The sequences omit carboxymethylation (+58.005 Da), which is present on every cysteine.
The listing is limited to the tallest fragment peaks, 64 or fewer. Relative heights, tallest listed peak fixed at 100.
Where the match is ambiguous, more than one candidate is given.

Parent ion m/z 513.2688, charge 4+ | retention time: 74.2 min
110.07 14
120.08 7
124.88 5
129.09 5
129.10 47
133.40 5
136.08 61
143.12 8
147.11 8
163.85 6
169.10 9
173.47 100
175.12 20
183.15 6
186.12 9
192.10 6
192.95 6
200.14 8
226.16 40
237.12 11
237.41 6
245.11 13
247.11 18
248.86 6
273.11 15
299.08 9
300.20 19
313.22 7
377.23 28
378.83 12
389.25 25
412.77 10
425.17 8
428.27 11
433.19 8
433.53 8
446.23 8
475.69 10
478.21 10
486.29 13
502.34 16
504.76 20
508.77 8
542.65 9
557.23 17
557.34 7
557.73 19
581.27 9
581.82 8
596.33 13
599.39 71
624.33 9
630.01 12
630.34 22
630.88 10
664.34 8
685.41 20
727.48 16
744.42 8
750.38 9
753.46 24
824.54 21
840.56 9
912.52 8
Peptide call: YTCHVQHEGLPKPLTLR
Est. probability: 0.99
Calculated monoisotopic mass: 2049.0466 Da; Error: -0.2 ppm; Matched intensity: 37%; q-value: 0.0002; Precursor neutral mass: 2049.046 Da
Fragment annotation: 175.12 = y1 | 389.25 = y3 | 502.34 = y4 | 599.39 = y5 | 300.20 = y5++ | 727.48 = y6 | 824.54 = y7 | 412.77 = y7++ | 630.88 = y11++ | 557.23 = b9++ | 186.12 = y3-H2O++ | 247.11 = b2-H2O | 237.12 = a2 | 508.77 = precursor-H2O++++ | 110.07 = imm H | 136.08 = imm Y | 557.73 = b9++ 13C

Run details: The sample was prepared from Homo sapiens. The sample: material: immortalized podocytes, streptavidin pulldown; treatment: BioID bait Rac1; genotype: nucleotide-free mutant. The proteins underwent trypsin digestion. The experiment used Orbitrap Fusion as its mass spectrometer.